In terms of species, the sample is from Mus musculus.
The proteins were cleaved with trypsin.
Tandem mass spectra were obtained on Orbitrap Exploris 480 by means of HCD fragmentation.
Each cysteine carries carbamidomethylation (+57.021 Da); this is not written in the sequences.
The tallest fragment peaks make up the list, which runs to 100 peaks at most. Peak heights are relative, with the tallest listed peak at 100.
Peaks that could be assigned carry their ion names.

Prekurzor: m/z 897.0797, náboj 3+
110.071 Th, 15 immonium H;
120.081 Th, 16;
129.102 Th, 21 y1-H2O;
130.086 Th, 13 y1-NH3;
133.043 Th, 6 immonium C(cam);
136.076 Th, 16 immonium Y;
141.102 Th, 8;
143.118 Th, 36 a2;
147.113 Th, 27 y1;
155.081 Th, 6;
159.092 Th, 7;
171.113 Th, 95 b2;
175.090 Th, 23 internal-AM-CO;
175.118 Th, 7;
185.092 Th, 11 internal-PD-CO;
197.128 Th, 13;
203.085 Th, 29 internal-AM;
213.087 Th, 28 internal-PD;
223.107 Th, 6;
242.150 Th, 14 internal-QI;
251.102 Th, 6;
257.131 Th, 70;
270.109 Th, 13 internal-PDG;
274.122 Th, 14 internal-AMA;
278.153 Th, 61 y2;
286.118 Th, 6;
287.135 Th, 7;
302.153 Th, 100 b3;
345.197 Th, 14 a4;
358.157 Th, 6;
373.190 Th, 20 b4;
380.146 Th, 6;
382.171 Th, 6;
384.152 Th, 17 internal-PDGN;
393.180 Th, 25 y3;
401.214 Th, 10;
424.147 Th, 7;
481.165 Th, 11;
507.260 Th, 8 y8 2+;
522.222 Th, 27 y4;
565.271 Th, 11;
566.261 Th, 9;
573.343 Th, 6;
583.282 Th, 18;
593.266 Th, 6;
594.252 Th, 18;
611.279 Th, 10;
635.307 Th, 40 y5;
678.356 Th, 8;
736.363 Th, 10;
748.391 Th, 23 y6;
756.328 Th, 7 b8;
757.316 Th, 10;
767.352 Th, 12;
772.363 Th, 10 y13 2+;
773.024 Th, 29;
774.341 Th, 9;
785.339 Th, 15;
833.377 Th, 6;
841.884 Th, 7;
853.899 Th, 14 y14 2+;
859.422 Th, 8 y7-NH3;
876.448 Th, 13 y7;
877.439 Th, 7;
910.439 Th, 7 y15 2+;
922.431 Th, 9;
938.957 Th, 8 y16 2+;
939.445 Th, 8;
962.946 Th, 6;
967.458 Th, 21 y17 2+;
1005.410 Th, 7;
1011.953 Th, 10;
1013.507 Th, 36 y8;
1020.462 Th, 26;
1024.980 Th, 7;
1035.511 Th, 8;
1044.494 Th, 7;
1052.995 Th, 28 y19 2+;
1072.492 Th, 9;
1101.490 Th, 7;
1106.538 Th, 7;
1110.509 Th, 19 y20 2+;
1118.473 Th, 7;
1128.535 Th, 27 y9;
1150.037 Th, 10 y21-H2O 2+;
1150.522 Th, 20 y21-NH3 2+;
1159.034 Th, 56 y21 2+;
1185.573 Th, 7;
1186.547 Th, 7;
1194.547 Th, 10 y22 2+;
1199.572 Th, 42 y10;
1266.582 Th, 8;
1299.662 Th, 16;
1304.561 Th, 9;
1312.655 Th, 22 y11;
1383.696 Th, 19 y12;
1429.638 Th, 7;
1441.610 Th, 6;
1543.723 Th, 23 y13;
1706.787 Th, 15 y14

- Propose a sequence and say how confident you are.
  - VAMAPDGNGGLYCALADHQILEDMK | 90%

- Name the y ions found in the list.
  y1, y2, y3, y4, y5, y6, y7, y8, y9, y10, y11, y12, y13, y14, y15, y16, y17, y19, y20, y21 and y22.

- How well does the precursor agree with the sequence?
  The theoretical m/z is 897.0855, which gives an error of -6.4 ppm.

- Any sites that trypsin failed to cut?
  None.